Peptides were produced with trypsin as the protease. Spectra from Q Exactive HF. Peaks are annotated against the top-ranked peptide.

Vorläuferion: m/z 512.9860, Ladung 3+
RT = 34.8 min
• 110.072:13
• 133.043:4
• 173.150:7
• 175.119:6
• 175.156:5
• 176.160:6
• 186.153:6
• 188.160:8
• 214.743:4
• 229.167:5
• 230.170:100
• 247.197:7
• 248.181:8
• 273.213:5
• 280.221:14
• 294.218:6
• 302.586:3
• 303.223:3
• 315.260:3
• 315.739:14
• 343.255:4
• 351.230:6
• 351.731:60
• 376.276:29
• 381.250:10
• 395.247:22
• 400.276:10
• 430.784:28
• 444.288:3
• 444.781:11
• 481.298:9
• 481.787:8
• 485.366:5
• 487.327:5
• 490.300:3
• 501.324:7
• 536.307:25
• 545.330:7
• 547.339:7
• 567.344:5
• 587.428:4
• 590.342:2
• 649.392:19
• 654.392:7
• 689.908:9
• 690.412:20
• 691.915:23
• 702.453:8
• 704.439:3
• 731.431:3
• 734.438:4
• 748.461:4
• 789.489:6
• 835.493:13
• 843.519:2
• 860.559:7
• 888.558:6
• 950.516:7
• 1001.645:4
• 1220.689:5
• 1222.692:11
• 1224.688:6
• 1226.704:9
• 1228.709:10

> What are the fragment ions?
376.276 is y1 +K[TMT6plex], 536.307 is y2 +C[Carbamidomethyl], 649.392 is y3 +L, 748.461 is y4 +V, 835.493 is y5 +S, 950.516 is y6 +D, 587.428 is b1 +[TMT6plex]-K[TMT6plex], 294.218 is b1 2+, 702.453 is b2 +D, 351.731 is b2 2+, 789.489 is b3 +S, 395.247 is b3 2+, 888.558 is b4 +V, 444.781 is b4 2+, 1001.645 is b5 +L, 501.324 is b5 2+, 731.431 is y4-NH3, 860.559 is a4, 133.043 is imm(C(cam)), 230.170 is cleaved tag

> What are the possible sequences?
[TMT6plex]-K[TMT6plex]DSVLC[Carbamidomethyl]K[TMT6plex], secure

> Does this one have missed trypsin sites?
1 missed: after K1.

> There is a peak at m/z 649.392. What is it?
The m/z 649.392 peak is y3, meaning the last 3 residues (LCK), charge 1+.

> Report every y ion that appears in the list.
y1, y2, y3, y4, y5 and y6.

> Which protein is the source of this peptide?
Titin (Ttn, A2ASS6), residues 16604 to 16610.